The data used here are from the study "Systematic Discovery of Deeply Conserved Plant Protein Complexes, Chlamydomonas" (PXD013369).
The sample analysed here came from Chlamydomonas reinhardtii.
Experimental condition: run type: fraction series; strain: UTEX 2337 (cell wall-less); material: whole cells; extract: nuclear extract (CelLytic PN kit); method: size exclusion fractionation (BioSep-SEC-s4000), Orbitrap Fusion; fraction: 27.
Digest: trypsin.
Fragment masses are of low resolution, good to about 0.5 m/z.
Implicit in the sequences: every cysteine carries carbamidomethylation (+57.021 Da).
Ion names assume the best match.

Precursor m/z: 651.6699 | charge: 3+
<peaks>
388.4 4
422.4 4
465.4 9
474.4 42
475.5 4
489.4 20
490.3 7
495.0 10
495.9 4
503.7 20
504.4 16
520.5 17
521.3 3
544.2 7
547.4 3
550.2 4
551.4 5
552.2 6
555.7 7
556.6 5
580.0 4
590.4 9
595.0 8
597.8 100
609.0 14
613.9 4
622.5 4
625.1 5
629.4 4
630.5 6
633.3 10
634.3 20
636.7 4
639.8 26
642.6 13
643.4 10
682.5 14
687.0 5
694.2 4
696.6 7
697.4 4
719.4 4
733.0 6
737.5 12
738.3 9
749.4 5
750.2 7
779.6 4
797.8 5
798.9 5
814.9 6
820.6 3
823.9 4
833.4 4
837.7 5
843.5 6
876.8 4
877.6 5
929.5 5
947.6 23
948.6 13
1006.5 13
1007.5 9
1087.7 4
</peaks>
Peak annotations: y3 at 388.4, y4 at 489.4, y5 at 590.4, y6 at 737.5, y8 at 947.6, y8++ at 474.4, b7 at 843.5, b8 at 1006.5, b8++ at 503.7, b10++ at 609.0, b11++ at 682.5, b12++ at 733.0, y8-H2O++ at 465.4, b8-H2O++ at 495.0, y4 isotope at 490.3, y8 isotope at 948.6, b8 isotope at 1007.5
Call: VRGWESQYPLFTTVNR (0.99)
Modified residues: none
Formula: C89H133N25O25
Calculated mass: 1951.9904 Da
Mass error: -1.3 ppm
Intensity explained: 36%
From protein: Glycerol-3-phosphate dehydrogenase [NAD(+)] (CHLRE_10g421700v5, A0A2K3D977)
Position in protein: 636-651
Protein's organism: Chlamydomonas reinhardtii
Observed mass: 1951.988 Da
Order not shown by the fragments: V1-Q7, P9-L10, V14-R16